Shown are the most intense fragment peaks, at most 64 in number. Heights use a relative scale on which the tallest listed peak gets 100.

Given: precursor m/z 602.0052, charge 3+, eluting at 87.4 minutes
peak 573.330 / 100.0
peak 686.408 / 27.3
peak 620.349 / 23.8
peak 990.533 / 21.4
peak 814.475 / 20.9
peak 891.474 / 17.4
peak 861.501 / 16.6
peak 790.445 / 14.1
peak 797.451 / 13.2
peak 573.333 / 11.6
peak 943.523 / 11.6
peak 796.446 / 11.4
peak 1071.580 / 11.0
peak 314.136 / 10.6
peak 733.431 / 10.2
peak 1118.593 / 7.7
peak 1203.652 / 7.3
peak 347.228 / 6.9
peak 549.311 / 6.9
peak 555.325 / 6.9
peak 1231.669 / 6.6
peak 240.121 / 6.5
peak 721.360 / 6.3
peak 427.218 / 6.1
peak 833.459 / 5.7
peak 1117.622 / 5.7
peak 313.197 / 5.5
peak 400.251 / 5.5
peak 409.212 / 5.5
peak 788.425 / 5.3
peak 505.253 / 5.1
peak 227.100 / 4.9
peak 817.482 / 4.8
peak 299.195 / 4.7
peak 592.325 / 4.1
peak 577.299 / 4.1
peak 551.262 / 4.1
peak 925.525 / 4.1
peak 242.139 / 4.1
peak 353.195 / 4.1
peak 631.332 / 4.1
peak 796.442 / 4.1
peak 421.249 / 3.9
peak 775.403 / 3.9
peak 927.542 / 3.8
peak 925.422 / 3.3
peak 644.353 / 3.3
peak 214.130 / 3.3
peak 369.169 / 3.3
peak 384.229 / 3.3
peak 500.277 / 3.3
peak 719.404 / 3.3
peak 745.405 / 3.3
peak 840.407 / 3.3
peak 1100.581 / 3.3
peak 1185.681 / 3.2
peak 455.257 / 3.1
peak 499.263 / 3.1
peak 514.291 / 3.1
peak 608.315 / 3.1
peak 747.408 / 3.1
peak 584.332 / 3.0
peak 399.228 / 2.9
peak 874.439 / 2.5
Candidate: AKVTGYLGAEQLPESLK
ID confidence: 99%
Mods: none
Chemical formula: C81H134N20O26
Mass error: +8.8 ppm
Matched intensity: 63%
Residues whose order the peaks leave open: A1-T4, G5-Y6, P13-E14, S15-K17
Identified fragments: 347.23 is y3, 573.33 is y5, 686.41 is y6, 814.48 is y7, 943.52 is y8, 1071.58 is y10, 400.25 is b4, 620.35 is b6, 733.43 is b7, 790.45 is b8, 861.50 is b9, 990.53 is b10, 1118.59 is b11, 1231.67 is b12, 555.33 is y5-H2O, 796.45 is y7-H2O, 797.45 is y7-NH3, 399.23 is y7-NH3^2, 499.26 is y9-NH3^2, 584.33 is y11-NH3^2, 1100.58 is b11-H2O, 314.14 is int. PES

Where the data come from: The sample was prepared from Xenopus laevis. Recorded for this sample: material: chromatin immunoprecipitate from sperm nuclei replicated in egg extract; extract: formaldehyde cross-linked chromatin immunoprecipitation, in-gel tryptic digest. The sample was digested using trypsin. The instrument was TripleTOF 4600.